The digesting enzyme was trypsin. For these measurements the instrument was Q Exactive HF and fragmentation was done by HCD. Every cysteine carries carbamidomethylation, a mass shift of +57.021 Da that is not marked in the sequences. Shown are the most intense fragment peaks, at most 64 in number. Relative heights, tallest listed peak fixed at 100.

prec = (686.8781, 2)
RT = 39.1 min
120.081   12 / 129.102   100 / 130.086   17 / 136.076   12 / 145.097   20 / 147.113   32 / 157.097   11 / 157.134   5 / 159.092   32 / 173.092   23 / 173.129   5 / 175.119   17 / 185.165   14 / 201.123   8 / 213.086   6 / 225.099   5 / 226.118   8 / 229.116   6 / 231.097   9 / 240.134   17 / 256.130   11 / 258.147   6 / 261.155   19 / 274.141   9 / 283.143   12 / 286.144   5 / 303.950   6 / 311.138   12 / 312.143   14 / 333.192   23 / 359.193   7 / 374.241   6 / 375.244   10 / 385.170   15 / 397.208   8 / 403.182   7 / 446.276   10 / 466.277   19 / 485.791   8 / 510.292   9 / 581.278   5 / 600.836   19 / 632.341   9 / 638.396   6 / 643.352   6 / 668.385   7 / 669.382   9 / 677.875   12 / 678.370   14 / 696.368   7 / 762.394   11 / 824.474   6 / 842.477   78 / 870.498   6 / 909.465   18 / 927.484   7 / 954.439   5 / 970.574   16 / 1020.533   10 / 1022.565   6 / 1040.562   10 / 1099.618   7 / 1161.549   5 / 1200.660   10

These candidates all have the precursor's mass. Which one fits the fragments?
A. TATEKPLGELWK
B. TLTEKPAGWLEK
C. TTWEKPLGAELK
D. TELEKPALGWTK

Candidate A: TATEKPLGELWK. Count of matched b and y ions: 15 for A, 2 for B, 1 for C and 2 for D.

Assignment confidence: almost certain, 99%
Identified fragments: 129.102 -> y1-H2O; 130.086 -> y1-NH3; 145.097 -> a2; 147.113 -> y1; 159.092 -> Imm-W; 173.092 -> b2; 213.086 -> TE-H2O internal; 231.097 -> TE internal; 240.134 -> EK-H2O internal; 256.130 -> b3-H2O; 258.147 -> EK internal; 274.141 -> b3; 333.192 -> y2; 359.193 -> TEK internal; 385.170 -> b4-H2O; 397.208 -> PLGE internal; 403.182 -> b4; 446.276 -> y3; 485.791 -> y8^2; 510.292 -> PLGEL internal; 600.836 -> y10^2; 632.341 -> y5; 677.875 -> parent-H2O^2; 678.370 -> parent-NH3^2; 696.368 -> PLGELW internal; 824.474 -> y7-H2O; 842.477 -> y7; 909.465 -> b9-H2O; 927.484 -> b9; 970.574 -> y8; 1040.562 -> b10; 1099.618 -> y9; 1200.660 -> y10